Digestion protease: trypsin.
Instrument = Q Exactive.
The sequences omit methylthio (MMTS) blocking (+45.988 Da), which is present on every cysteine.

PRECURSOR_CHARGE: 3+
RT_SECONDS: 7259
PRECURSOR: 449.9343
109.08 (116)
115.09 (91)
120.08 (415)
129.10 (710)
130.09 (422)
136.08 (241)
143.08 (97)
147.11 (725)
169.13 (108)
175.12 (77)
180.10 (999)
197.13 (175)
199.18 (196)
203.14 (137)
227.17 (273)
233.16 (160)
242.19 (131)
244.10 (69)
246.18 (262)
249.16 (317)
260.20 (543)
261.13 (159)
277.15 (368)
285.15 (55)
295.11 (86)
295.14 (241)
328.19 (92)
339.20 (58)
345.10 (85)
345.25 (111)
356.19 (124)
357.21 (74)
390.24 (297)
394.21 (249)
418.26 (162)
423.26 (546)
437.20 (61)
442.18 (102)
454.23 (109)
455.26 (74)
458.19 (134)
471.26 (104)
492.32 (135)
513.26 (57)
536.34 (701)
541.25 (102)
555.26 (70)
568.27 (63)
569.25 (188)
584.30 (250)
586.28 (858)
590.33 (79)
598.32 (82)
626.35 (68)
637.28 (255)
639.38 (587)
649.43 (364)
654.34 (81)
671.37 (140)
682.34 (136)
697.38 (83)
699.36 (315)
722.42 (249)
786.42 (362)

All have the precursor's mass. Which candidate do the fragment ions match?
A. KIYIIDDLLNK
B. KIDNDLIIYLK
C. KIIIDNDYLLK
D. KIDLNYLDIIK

B; KIDNDLIIYLK. b and y ions matched to peaks: 2 for A, 10 for B, 4 for C and 4 for D.

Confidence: very strong, 99%
Peak annotations: 129.10 = y1-H2O, 130.09 = y1-NH3, 136.08 = immonium Y, 147.11 = y1, 242.19 = b2, 260.20 = y2, 339.20 = b3-H2O, 345.10 = DND internal, 357.21 = b3, 390.24 = IIY internal, 423.26 = y3, 454.23 = b4-NH3, 458.19 = IDND internal, 471.26 = b4, 536.34 = y4, 568.27 = b5-H2O, 569.25 = b5-NH3, 586.28 = b5, 649.43 = y5, 671.37 = a6, 682.34 = b6-NH3, 699.36 = b6